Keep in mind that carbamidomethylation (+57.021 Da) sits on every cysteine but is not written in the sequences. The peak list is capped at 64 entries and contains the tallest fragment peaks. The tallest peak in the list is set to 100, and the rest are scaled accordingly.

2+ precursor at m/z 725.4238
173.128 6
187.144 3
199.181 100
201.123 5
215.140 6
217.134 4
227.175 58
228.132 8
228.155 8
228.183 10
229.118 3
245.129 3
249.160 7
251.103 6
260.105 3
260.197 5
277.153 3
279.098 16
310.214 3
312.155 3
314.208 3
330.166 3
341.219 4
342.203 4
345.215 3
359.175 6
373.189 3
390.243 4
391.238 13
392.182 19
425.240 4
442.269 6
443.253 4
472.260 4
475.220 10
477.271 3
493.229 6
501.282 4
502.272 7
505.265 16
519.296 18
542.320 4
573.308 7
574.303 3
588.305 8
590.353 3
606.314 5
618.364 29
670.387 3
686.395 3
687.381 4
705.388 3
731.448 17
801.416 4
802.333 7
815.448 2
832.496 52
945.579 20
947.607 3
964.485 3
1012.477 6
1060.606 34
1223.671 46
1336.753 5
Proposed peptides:
1. LLYDITIVQMIK	very strong, 99%
Precursor mass error: +1.2 ppm
Matched intensity: 74%
Bonds covered: 9 of 11
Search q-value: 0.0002
Taxon: Equus caballus
Measured neutral mass: 1448.833 Da
Explained peaks:
173.128 6 ?
187.144 3 int IT-28
199.181 100 a2
201.123 5 int DI-28
215.140 6 int IT
217.134 4 ?
227.175 58 b2
228.132 8 int VQ
228.155 8 ?
228.183 10 ?
229.118 3 int DI
245.129 3 ?
249.160 7 int LY-28
251.103 6 int YD-28
260.105 3 int QM
260.197 5 y2
277.153 3 int LY
279.098 16 int YD
310.214 3 ?
312.155 3 int DIT-18
314.208 3 int TIV
330.166 3 int DIT
341.219 4 int IVQ
342.203 4 ?
345.215 3 ?
359.175 6 int VQM
373.189 3 int QMI
390.243 4 ?
391.238 13 y3
392.182 19 int LYD
425.240 4 ?
442.269 6 int TIVQ
443.253 4 int DITI
472.260 4 int IVQM
475.220 10 ?
477.271 3 a4
493.229 6 int YDIT
501.282 4 y4-18
502.272 7 y4-17
505.265 16 b4
519.296 18 y4
542.320 4 ?
573.308 7 ?
574.303 3 ?
588.305 8 ?
590.353 3 ?
606.314 5 ?
618.364 29 y5
670.387 3 ?
686.395 3 ?
687.381 4 ?
705.388 3 ?
731.448 17 y6
801.416 4 ?
802.333 7 ?
815.448 2 ?
832.496 52 ?
945.579 20 y8
947.607 3 ?
964.485 3 ?
1012.477 6 ?
1060.606 34 y9
1223.671 46 y10
1336.753 5 y11

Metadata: Sample from Equus caballus. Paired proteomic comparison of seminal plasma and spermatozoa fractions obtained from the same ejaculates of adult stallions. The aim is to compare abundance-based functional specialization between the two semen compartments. Sample details: material: seminal plasma. The digesting enzyme was trypsin. How were the spectra acquired? On Q Exactive HF, using HCD.